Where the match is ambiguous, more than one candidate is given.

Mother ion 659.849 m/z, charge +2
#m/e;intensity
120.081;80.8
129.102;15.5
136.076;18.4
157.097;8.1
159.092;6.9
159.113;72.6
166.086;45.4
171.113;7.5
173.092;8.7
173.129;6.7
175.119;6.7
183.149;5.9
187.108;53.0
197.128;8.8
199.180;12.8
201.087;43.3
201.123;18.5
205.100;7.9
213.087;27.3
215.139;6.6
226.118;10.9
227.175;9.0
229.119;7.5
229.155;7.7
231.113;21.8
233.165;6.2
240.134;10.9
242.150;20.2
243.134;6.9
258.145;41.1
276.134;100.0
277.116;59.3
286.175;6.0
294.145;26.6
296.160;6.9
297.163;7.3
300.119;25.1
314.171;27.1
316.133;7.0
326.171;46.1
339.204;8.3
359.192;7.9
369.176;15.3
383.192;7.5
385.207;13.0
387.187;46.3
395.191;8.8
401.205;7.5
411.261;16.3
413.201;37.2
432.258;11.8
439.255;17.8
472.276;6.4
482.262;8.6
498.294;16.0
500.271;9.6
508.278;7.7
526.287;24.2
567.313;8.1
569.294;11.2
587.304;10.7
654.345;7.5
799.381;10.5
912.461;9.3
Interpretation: SVAEISPDLIQF
Confidence in the match: near certain, 99%
Next best: none close
Modified residues: none
Formula: C60H95N13O20
Monoisotopic mass: 1317.6816 Da
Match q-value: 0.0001
Protein: 2-Hydroxyacid oxidase 2 (Hao2, Q9NYQ2)
Precursor neutral mass: 1317.683 Da
Ions assigned: {"120.081": "imm(F)", "159.113": "a2", "166.086": "y1", "171.113": "internal VA", "173.092": "internal AE-CO", "173.129": "internal IS-CO", "187.108": "b2", "199.180": "internal LI-CO", "201.087": "internal AE", "201.123": "internal IS", "213.087": "internal PD", "215.139": "internal EI-CO", "227.175": "internal LI", "229.119": "internal DL", "240.134": "b3-H2O", "242.150": "internal IQ", "243.134": "internal EI", "258.145": "b3", "276.134": "y2-H2O", "277.116": "y2-NH3", "294.145": "y2", "296.160": "internal AEI-H2O", "300.119": "internal SPD", "314.171": "internal AEI", "326.171": "internal PDL", "359.192": "a4", "369.176": "b4-H2O", "387.187": "b4", "401.205": "internal AEIS", "413.201": "internal ISPD", "439.255": "internal PDLI", "472.276": "a5", "482.262": "b5-H2O", "500.271": "b5", "567.313": "internal PDLIQ", "569.294": "b6-H2O", "587.304": "b6", "799.381": "b8", "912.461": "b9"}

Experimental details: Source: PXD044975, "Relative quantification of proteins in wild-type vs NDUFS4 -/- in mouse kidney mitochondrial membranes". Source organism: Mus musculus. The study examines how loss of complex I subunit NDUFS4, in a mouse model of Leigh syndrome, affects complex I structure, assembly and function. This dataset gives label-free relative quantification of proteins in kidney mitochondrial membranes from wild-type and ndufs4 knockout littermates, with repeated injections of one sample per genotype. Sample conditions: material: kidney mitochondrial membranes; genotype: Ndufs4 knockout (-/-); health: Leigh syndrome model; time: age 4-5 weeks. The peptides come from proteins digested with trypsin. Instrument: Q Exactive HF; fragmentation: HCD.